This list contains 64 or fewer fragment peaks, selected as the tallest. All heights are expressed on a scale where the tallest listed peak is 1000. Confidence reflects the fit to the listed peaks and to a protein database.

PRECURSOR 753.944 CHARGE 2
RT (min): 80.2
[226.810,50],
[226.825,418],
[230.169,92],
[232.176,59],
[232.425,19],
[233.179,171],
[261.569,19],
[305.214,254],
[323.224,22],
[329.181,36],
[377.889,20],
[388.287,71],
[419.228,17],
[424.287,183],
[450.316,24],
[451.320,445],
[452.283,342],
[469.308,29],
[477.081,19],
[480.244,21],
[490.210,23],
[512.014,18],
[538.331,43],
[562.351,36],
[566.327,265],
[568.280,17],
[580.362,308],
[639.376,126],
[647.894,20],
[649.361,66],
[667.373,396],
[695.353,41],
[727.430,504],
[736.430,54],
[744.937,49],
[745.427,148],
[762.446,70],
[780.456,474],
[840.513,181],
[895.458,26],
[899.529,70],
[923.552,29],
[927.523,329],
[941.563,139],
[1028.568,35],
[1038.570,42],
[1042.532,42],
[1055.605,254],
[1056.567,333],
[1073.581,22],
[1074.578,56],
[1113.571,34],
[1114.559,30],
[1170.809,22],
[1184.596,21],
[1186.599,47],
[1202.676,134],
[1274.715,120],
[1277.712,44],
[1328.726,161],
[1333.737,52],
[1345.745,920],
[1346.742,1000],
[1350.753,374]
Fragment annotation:
- 305.214: tag ion
- 329.181: int(NTL)
- 424.287: a1+
- 451.320: y1+
- 452.283: b1+
- 538.331: a2+
- 562.351: y2-H2O+
- 566.327: b2+
- 580.362: y2+
- 639.376: a3+
- 649.361: b3-H2O+
- 667.373: b3+
- 727.430: y3+
- 744.937: p-H2O++
- 745.427: p-NH3++
- 762.446: b4-H2O+
- 780.456: b4+
- 840.513: y4+
- 899.529: a5+
- 923.552: y5-H2O+
- 927.523: b5+
- 941.563: y5+
- 1028.568: a6+
- 1055.605: y6+
- 1056.567: b6+
Potential peptides:
1. (+304.21)-FNTLFEK(+304.21) [99%]
Mods: a TMTpro tag on the N-terminus and a TMTpro tag on K7
Molecular formula: C59[13C]14H113N11[15N]4O18
Calculated monoisotopic mass: 1505.8739 Da
Bond coverage: 6 of 6
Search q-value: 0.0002
Residues whose order the peaks leave open: none

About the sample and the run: The proteins underwent trypsin digestion. The experiment used Orbitrap Fusion Lumos as its mass spectrometer.